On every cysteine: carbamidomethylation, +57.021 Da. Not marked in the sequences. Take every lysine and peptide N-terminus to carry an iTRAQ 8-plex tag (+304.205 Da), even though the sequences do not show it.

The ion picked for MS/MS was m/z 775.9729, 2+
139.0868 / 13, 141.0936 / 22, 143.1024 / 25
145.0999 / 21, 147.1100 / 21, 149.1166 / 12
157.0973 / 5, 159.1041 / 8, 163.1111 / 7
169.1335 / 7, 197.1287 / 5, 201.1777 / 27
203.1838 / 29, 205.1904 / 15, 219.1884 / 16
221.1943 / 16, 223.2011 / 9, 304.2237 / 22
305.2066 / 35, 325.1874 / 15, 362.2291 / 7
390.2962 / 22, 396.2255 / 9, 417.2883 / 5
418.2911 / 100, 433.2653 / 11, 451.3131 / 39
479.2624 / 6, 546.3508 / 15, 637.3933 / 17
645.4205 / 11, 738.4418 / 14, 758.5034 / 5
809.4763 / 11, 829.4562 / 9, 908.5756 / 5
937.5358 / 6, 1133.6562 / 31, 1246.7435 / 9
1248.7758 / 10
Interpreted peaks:
mz,ion
418.2911,b(1)
451.3131,y(1)
1133.6562,y(7)
390.2962,a(1)
637.3933,y(2)
325.1874,internal PVQ
738.4418,y(3)
809.4763,y(4)
937.5358,y(5)
Leading candidate: LPVQATWK, probability 99%
Modifications: only the fixed ones | Chemical formula: C59[13C]14H119N17[15N]2O17 | Precursor mass error: -8.3 ppm

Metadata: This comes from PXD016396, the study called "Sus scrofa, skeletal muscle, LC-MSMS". This one is from Sus scrofa domesticus. Weaned piglets were fed a control diet (1.31% lysine), a lysine-deficient diet (0.83%), or a lysine-deficient diet followed by rescue with the control level, to test whether satellite cells and the mTORC1 pathway mediate lysine-driven muscle growth. Longissimus dorsi muscle from day 28 was analysed by 8-plex iTRAQ proteomics, with the three diet groups multiplexed in each run. Sample details: run type: fraction series; strain: Duroc x Landrace x Large White crossbred; material: longissimus dorsi skeletal muscle; multiplexed diets: control (1.31% lysine), lysine deficiency (0.83% lysine), lysine rescue, pooled reference; fraction: 8. Digestion enzyme: trypsin. Recorded with HCD fragmentation (instrument: Orbitrap Fusion).